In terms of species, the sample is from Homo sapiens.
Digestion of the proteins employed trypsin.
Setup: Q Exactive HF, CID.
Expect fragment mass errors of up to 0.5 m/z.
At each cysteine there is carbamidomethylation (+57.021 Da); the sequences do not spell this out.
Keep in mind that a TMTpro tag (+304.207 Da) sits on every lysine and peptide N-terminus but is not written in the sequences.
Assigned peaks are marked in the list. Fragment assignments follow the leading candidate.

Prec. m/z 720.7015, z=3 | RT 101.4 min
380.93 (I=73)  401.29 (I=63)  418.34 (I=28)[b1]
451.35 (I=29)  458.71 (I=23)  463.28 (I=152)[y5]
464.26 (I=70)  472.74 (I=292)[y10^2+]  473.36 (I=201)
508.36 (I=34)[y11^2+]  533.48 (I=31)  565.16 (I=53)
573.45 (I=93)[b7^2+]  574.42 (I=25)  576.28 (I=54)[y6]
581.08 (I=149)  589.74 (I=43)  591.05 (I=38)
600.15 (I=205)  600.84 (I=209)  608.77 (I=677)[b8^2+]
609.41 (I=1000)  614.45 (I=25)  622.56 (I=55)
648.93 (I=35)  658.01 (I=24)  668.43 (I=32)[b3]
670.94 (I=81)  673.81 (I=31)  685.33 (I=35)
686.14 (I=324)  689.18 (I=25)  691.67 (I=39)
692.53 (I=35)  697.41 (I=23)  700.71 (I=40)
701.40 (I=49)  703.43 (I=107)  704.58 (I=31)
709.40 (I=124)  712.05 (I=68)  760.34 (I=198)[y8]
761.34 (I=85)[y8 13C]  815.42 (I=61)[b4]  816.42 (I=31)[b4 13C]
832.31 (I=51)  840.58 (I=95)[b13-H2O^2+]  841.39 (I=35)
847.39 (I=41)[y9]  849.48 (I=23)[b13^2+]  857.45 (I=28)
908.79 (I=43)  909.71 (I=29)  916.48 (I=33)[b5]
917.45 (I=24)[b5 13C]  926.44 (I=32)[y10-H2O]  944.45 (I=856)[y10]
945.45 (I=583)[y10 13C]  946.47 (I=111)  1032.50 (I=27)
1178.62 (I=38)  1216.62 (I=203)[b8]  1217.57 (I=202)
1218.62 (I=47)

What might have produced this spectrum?
IYSFTDNAPSPSIGGSSR (confidence 99%)

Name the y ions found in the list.
y5, y6, y8, y9, y10 and y11.

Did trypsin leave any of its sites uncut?
No missed sites.

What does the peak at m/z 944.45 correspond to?
Identity of m/z 944.45: y10 - the last 10 residues (PSPSIGGSSR), charge 1+.

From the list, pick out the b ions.
b1, b3, b4, b5, b7, b8 and b13.